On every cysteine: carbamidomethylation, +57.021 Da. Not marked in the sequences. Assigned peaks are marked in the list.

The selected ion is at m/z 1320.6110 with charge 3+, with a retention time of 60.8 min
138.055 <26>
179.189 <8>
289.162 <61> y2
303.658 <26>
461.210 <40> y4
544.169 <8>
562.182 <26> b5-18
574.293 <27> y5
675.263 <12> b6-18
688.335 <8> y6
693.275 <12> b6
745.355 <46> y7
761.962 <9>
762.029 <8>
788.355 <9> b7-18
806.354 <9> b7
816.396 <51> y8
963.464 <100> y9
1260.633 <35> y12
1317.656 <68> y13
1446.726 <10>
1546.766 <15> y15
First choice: EDSTM[Oxidation]ILQTGQEIMELDTSGFATQGPTVFAGNIGDNR [90%]
Modified residues: oxidation on M5; Chemical formula: C166H263N45O63S2; Monoisotopic mass: 3958.8201 Da; Backbone bonds with an ion: 12 of 36; Precursor neutral mass: 3958.811 Da; Order taken from the database: E1-I6, Q8-A22, T23-Q24, P26-V28, G34-D35, N36-R37

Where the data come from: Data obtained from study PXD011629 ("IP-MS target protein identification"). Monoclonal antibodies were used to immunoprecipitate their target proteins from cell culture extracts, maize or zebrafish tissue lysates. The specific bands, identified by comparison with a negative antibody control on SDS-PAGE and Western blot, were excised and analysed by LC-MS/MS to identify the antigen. The sample: material: SDS-PAGE gel band of immunoprecipitate; treatment: immunoprecipitation with monoclonal antibody; extract: antibody pull-down, in-gel digest. Enzyme: trypsin. Fragmentation by HCD.